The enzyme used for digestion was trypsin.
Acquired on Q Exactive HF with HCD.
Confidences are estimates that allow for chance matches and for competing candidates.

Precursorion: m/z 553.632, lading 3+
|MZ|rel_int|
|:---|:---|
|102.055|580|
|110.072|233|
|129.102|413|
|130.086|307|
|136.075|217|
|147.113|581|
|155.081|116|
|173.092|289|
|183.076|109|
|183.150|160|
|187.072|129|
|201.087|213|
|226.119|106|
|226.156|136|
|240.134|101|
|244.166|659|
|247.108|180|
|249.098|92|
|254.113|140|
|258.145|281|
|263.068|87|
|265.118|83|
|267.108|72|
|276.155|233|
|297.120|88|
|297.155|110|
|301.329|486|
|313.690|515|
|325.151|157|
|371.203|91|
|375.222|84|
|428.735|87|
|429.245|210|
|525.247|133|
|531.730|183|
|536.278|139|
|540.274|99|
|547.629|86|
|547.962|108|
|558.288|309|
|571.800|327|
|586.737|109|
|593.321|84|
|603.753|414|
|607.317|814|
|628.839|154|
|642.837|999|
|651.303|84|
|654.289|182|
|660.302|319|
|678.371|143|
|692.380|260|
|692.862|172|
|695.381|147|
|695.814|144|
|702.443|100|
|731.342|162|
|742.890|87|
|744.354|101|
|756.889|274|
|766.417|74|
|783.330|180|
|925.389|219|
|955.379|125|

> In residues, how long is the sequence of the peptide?
16 residues in total.

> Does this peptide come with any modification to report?
No modifications to list.

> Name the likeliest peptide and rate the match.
{"RRVVDTESGAAAAVEK": 0.99}

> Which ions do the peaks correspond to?
147.11 y1; 276.16 y2; 375.22 y3; 313.69 b5 2+; 428.74 b7 2+; 536.28 b10 2+; 571.80 b11 2+; 607.32 b12 2+; 642.84 b13 2+; 756.89 b15 2+; 129.10 y1-H2O; 130.09 y1-NH3; 258.15 y2-H2O; 742.89 y15-H2O 2+; 547.63 precursor-H2O 3+; 547.96 precursor-NH3 3+; 102.06 imm E

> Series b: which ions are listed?
b5, b7, b10, b11, b12, b13 and b15.